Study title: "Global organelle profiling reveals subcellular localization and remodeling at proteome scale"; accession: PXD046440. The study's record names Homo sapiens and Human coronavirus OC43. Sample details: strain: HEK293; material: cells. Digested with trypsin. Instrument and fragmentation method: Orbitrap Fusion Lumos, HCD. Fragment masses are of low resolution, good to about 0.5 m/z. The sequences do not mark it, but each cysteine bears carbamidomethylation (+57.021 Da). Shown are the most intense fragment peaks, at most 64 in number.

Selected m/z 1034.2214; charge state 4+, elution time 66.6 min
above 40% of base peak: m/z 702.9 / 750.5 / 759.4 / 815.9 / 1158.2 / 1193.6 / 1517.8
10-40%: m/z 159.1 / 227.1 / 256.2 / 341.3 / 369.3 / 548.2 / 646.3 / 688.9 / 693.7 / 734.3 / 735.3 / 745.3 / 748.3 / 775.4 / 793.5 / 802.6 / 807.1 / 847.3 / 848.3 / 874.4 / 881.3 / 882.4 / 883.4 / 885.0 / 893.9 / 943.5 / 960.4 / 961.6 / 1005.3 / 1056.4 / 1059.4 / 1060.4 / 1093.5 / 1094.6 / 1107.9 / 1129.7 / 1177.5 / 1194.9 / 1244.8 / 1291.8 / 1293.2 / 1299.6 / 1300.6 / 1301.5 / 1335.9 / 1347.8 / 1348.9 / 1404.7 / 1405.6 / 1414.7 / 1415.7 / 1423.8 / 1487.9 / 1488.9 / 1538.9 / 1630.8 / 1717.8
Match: YGSSHTDVIVTEDENTAEFFLQHVDSACVFWNASTR picked at isotope +1
Chance of being right: 0.20
Runners-up: YGSSHTDVIVTEDENTAEFFLQHVDSACVFWN(deam)ASTR - 0.10; YGSSHTDVIVTEDENTAEFFLQ(deam)HVDSACVFWNASTR - 0.05
Neutral mass: 4132.856 Da (M+1 peak)
Explained peaks, taking the likeliest candidate: 159.1 is Imm-W, 548.2 is y5, 702.9 is b13++, 734.3 is y6, 735.3 is y6 M+1, 748.3 is b7, 847.3 is b8, 848.3 is b8 M+1, 874.4 is b23+++, 881.3 is y7, 882.4 is y7 M+1, 960.4 is b9, 1059.4 is b10, 1291.8 is y22-H2O++, 1404.7 is b13, 1405.6 is b13 M+1